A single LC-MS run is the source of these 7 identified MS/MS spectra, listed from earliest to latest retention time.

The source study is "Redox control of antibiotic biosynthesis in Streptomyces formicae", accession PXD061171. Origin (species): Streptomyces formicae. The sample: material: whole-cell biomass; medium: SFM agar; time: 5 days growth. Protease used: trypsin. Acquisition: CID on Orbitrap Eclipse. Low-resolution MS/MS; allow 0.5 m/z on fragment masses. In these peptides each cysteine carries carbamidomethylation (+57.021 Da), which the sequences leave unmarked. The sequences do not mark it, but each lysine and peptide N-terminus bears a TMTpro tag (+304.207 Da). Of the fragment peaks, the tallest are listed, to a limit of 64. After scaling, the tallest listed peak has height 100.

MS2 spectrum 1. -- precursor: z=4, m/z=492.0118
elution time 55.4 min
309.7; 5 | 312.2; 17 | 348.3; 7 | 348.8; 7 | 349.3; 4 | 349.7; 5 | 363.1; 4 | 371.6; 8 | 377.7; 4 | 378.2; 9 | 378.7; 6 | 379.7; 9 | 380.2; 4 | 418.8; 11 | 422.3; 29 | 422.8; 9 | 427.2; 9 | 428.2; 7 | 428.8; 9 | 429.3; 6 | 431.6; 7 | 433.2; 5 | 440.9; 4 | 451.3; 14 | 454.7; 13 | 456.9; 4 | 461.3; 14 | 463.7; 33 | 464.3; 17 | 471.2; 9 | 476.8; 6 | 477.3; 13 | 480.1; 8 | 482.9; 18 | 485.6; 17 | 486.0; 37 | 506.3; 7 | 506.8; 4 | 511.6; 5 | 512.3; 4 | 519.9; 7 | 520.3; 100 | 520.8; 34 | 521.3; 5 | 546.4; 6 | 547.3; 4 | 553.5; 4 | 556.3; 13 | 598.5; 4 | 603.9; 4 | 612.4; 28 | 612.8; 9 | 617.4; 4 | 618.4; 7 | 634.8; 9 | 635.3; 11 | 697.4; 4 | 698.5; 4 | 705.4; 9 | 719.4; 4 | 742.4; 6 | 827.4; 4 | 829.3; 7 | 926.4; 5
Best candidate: DRVPAPVPSWEDHR 99%
PTMs: only the fixed ones
Fragment matches:
312.2 y2
427.2 y3
556.3 y4
742.4 y5
829.3 y6
926.4 y7
463.7 y7^2+
422.3 b5^2+
520.3 b7^2+
612.4 b9^2+
705.4 b10^2+
827.4 b12^2+

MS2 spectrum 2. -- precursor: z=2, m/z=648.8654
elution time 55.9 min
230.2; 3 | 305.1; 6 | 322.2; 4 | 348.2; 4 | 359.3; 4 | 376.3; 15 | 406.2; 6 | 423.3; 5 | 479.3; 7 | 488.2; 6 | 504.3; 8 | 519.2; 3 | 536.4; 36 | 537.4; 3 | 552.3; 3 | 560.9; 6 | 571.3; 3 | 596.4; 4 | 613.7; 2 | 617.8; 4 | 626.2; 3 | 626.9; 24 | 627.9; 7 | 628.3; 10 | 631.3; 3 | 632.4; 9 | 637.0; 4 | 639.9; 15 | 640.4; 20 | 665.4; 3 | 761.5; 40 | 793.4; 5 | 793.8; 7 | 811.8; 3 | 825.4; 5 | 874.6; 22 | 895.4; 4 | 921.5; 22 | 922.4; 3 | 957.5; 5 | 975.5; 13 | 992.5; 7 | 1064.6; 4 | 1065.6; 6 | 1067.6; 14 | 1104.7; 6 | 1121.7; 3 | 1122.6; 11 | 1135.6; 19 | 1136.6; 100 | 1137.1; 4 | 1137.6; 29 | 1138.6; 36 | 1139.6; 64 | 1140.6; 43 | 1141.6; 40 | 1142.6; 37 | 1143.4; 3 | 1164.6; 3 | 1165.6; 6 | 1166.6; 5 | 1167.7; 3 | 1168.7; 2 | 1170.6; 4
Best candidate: AQQEITFR 99%
PTMs: only the fixed ones
Fragment matches:
322.2 y2
423.3 y3
536.4 y4
665.4 y5
793.4 y6
921.5 y7
376.3 b1
504.3 b2
632.4 b3
761.5 b4
874.6 b5
975.5 b6
1122.6 b7
305.1 y2-NH3
406.2 y3-NH3
957.5 b6-H2O
1104.7 b7-H2O
348.2 a1
639.9 prec-H2O^2+
537.4 y4 isotope
922.4 y7 isotope

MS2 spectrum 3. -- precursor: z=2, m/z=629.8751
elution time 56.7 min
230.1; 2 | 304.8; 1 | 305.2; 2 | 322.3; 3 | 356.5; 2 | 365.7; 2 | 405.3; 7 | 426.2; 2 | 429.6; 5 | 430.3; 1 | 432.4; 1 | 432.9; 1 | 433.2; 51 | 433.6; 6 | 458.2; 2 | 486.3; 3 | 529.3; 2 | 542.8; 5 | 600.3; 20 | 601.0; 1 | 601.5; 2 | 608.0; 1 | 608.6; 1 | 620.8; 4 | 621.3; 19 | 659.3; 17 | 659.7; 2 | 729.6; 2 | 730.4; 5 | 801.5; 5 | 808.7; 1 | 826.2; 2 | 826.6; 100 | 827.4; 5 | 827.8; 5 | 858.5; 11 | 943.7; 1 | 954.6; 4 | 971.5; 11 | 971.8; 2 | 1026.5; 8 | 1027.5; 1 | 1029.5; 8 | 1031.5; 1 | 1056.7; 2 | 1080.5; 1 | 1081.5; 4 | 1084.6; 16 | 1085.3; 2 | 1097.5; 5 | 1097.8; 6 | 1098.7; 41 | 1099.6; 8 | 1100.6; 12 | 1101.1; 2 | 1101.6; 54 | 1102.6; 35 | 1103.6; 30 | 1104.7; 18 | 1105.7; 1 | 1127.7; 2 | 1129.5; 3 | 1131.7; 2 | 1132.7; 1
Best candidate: QPEAAGLIR 99%
PTMs: only the fixed ones
Fragment matches:
600.3 y6
729.6 y7
826.6 y8
433.2 b1
659.3 b3
730.4 b4
801.5 b5
858.5 b6
971.5 b7
1084.6 b8
954.6 b7-NH3
405.3 a1
620.8 prec-H2O^2+

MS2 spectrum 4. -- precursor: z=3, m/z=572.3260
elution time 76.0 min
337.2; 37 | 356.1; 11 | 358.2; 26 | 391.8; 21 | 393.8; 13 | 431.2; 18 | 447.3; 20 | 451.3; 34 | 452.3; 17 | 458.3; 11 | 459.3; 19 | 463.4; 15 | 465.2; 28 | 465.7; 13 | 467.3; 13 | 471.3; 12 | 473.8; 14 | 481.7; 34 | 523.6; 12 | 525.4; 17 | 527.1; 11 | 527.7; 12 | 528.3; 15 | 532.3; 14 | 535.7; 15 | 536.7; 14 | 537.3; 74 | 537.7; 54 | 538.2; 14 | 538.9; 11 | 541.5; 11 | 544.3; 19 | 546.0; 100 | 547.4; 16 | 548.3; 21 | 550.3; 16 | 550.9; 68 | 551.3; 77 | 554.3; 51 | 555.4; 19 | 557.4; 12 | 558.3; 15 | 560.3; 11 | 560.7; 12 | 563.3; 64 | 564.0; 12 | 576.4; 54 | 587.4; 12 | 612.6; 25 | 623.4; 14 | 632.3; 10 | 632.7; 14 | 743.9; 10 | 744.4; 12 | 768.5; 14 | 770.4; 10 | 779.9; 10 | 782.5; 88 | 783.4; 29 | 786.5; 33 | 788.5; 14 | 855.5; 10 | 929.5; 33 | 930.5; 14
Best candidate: AAEPIM(+15.99)PLHIFR 90%
PTMs: oxidation on M6
Fragment matches:
782.5 y6
391.8 y6^2+
929.5 y7
465.2 y7^2+
447.3 b2
576.4 b3
786.5 b5
467.3 b6^2+
554.3 y4-H2O
768.5 b5-H2O
563.3 b8-H2O^2+
548.3 a3
783.4 y6 isotope
930.5 y7 isotope

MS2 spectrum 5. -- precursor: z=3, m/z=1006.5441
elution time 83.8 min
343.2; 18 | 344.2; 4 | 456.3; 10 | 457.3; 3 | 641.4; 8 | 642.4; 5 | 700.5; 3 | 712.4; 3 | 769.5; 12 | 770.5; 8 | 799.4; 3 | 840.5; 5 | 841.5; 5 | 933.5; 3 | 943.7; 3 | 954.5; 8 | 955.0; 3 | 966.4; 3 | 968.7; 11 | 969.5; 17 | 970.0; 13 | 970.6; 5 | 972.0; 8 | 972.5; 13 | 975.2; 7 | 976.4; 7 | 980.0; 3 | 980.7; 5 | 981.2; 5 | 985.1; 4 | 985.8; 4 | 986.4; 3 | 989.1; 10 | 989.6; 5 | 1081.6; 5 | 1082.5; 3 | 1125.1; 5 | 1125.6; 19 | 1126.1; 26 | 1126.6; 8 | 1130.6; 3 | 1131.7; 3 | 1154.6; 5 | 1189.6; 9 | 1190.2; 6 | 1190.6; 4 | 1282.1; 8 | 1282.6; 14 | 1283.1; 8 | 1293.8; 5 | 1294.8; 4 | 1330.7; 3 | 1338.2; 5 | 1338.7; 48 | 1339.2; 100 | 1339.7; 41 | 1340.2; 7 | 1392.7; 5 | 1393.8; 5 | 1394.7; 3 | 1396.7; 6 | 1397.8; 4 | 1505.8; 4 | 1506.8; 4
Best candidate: AGIGGDQVQYVIM(+15.99)GQVLQAGAGQIPAR 90%
PTMs: oxidation on M13
Fragment matches:
343.2 y3
456.3 y4
641.4 y6
712.4 y7
769.5 y8
840.5 y9
968.7 y10
1081.6 y11
1130.6 b9
1293.8 b10
1392.7 b11
1505.8 b12
969.5 b16^2+
1125.6 b19^2+
1282.1 b23^2+
1338.7 b24^2+
457.3 y4 isotope
1082.5 y11 isotope
1131.7 b9 isotope
1294.8 b10 isotope
1393.8 b11 isotope
1506.8 b12 isotope

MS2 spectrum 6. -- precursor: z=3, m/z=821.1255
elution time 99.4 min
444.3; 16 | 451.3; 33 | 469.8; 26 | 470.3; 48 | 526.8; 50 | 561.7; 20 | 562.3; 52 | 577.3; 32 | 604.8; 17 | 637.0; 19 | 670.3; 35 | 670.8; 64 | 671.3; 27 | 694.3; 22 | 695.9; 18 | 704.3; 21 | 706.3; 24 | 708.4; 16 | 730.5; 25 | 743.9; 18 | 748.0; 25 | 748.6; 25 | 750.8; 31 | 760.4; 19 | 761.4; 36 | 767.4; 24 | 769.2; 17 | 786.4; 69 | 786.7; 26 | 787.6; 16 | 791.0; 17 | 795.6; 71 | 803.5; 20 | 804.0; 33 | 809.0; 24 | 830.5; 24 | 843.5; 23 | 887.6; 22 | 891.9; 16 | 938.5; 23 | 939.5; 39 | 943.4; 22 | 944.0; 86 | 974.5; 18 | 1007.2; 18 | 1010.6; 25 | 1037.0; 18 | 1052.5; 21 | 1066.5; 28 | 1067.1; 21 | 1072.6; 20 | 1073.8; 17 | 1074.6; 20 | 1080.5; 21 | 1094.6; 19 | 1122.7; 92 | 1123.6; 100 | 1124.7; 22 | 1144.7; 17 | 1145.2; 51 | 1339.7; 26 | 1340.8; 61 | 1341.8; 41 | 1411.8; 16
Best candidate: GEYAGGVIAPGIEISVEALGVR 90%
PTMs: only the fixed ones
Fragment matches:
444.3 y4
830.5 y8
943.4 y9
1072.6 y10
1339.7 y13
670.8 y13^2+
706.3 y14^2+
938.5 b7
1122.7 b9
974.5 b17^2+
1066.5 b19^2+
1094.6 b20^2+ or a9
1073.8 y10 isotope

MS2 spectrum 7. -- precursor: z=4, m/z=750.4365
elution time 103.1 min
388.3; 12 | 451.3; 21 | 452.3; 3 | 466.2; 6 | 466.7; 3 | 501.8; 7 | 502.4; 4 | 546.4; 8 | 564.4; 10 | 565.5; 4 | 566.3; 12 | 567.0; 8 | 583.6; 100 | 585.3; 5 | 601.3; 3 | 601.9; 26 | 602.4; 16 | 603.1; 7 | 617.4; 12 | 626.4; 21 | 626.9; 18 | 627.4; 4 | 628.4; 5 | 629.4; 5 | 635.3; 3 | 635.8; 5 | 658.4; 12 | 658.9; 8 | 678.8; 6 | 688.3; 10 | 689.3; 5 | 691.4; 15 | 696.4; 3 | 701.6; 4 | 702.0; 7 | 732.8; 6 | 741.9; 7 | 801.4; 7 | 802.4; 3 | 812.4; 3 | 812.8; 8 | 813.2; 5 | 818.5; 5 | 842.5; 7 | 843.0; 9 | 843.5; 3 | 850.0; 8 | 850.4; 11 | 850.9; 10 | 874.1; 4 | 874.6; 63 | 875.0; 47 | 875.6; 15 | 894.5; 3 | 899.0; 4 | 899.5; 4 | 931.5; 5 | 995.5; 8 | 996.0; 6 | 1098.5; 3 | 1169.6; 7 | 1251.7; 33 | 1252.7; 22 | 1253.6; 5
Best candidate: EVADVIAEALKPGFDAEALK 90%
PTMs: only the fixed ones
Fragment matches:
451.3 y1
564.4 y2
635.3 y3
1251.7 y9
626.4 y9^2+
843.0 y10^2+
899.0 y11^2+
931.5 b6
566.3 b8^2+
601.9 b9^2+
658.4 b10^2+
874.6 b11^2+
546.4 y2-H2O
691.4 a4
452.3 y1 isotope
565.5 y2 isotope
1252.7 y9 isotope